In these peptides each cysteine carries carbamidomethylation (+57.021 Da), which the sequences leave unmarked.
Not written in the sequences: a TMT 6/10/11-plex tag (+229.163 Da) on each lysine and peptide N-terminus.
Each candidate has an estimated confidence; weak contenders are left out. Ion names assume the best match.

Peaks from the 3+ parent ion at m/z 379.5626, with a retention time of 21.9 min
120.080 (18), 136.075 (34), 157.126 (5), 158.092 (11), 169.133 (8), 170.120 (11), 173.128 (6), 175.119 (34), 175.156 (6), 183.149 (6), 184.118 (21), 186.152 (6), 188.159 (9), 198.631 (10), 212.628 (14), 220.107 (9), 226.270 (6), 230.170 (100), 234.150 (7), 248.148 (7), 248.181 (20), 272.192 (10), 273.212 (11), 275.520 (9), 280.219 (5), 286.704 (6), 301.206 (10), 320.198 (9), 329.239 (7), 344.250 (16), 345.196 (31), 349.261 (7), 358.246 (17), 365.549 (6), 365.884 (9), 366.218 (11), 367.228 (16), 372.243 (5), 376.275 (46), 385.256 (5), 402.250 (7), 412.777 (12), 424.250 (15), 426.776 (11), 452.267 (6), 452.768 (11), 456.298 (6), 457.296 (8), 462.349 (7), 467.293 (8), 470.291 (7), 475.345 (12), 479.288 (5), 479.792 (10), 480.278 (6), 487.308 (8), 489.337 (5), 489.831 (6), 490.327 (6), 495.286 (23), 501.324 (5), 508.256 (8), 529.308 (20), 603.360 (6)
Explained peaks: 175.119: y_1; 385.256: y_3; 529.308: y_5; 367.228: b_1; 184.118: b_1(2+); 424.250: b_2; 212.628: b_2(2+); 495.286: b_3; 248.148: b_3(2+); 158.092: y_1-NH3; 467.293: a_3; 230.170: cleaved tag
Hits:
1) HGALGSPLR 95%
Mods: only the fixed ones
Formula: C47[13C]4H86N15[15N]O13
Calculated monoisotopic mass: 1135.6665 Da
Explained intensity: 34%
Backbone bonds with an ion: 6 of 8
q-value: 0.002
Taxon: Homo sapiens
Precursor neutral mass: 1135.666 Da

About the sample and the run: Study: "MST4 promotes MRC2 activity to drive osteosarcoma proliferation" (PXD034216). The sample was sourced from Homo sapiens. Proteins were cut into peptides with trypsin. Tandem mass spectra were obtained on Orbitrap Fusion by means of HCD fragmentation.